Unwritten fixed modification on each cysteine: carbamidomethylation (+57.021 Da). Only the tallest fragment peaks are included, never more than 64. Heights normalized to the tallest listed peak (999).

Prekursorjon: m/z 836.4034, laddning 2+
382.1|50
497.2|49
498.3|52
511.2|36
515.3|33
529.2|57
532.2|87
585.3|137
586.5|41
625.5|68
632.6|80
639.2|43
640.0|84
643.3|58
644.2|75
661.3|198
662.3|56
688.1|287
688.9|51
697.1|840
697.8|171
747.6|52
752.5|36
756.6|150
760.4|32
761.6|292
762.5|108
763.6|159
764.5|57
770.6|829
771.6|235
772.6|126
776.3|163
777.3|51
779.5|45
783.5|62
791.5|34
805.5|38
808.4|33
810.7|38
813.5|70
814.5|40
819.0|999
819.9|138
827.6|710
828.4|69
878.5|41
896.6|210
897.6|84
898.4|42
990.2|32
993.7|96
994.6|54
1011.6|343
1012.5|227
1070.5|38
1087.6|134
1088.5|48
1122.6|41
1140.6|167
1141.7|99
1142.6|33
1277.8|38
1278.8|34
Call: EVRLSPTIDEHDFN (confidence 0.99)
Calculated monoisotopic mass: 1670.7900 Da | Mass error: +1.3 ppm | Share of listed intensity explained: 55% | Bond coverage: 9 of 13 | Organism: Bacillus subtilis | Neutral mass: 1670.792 Da
Annotation: 532.2 y4; 661.3 y5; 776.3 y6; 1087.6 y9; 498.3 b4; 585.3 b5; 783.5 b7; 896.6 b8; 1011.6 b9; 1140.6 b10; 1277.8 b11; 697.1 b12^2; 770.6 b13^2; 515.3 y4-NH3; 643.3 y5-H2O; 1070.5 y9-NH3; 878.5 b8-H2O; 993.7 b9-H2O; 1122.6 b10-H2O; 827.6 parent-H2O^2; 586.5 b5 M+1; 662.3 y5 M+1; 777.3 y6 M+1; 897.6 b8 M+1; 1012.5 b9 M+1; 1088.5 y9 M+1; 1141.7 b10 M+1; 1278.8 b11 M+1

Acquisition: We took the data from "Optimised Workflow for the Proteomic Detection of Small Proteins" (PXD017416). Source organism: Bacillus subtilis subsp. subtilis str. 168. Sample conditions: strain: 168 trp+; material: cells (intracellular proteins); extract: Lys-C digest; method: LTQ Orbitrap Elite, CID. Dissociation method: CID. Expect fragment mass errors of up to 0.5 m/z.